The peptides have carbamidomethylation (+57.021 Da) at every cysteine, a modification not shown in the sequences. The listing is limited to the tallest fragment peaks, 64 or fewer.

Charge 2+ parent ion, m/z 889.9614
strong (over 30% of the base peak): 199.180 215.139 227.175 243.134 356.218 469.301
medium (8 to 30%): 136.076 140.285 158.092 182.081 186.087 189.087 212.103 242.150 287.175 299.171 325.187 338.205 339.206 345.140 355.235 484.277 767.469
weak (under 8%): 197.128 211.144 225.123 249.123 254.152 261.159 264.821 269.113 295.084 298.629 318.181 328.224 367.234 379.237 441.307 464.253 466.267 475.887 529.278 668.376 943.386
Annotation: 182.08 y1 +Y; 227.18 b2 +II; 356.22 b3 +E; 469.30 b4 +I; 767.47 b7 +LQG; 338.21 b3-H2O; 199.18 a2; 328.22 a3; 441.31 a4; 158.09 int(QG-CO); 186.09 int(QG); 189.09 int(TS); 215.14 int(IE-CO); 225.12 int(IE-H2O); 242.15 int(LQ); 243.13 int(IE); 299.17 int(LQG); 345.14 int(NET); 355.24 int(ILQ); 484.28 int(EILQ); 136.08 imm. Y
Leading candidate: IIEILQGLNETSTNAY (prob. 0.70)
Measured neutral mass: 1777.908 Da

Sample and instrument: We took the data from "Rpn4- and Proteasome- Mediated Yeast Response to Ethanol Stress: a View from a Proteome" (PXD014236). Sample: Saccharomyces cerevisiae. Baker's yeast strains (wild type, RPN4 deletion, and reduced-proteasome PRE1 promoter mutant) were exposed briefly to ethanol. The proteomes were compared to see how the ubiquitin-proteasome system and Rpn4 shape the ethanol stress response. Sample details: medium: YPD. The digest was prepared with trypsin. The peptides were measured on Q Exactive HF.